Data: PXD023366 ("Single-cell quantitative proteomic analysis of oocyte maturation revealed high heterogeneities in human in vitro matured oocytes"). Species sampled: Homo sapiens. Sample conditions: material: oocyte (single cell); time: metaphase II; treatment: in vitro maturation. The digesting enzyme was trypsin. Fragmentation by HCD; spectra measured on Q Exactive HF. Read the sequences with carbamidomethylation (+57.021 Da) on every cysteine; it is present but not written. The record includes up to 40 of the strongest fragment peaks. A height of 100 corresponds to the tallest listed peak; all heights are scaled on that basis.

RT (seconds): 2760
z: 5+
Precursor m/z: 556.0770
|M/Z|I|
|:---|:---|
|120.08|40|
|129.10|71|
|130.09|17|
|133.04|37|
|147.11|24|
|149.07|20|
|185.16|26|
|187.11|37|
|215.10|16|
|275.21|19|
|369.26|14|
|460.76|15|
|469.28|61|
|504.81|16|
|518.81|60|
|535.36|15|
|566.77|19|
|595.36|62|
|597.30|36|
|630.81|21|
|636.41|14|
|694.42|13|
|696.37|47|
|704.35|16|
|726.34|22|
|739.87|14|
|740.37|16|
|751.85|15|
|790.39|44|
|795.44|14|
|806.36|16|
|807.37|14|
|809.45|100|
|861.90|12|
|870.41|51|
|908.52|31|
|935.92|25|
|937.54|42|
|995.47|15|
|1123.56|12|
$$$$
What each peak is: 809.45 b7; 129.10 y1-18; 595.36 b5; 120.08 imm. F; 133.04 imm. C(cam); 908.52 b8; 185.16 a2; 147.11 y1; 630.81 y10^2; 275.21 y2; 130.09 y1-17; 740.37 y12^2 M+1; 704.35 y11^2; 535.36 y4; 739.87 y12^2; 636.41 y5; 369.26 b3; 694.42 b6; 1123.56 y9
Interpretation: LVRPEVDVM[Oxidation]CT[Dehydrated]AFHDNEETFLKK
Confidence in the match: 80%
Next best: -
Measured neutral mass: 2775.349 Da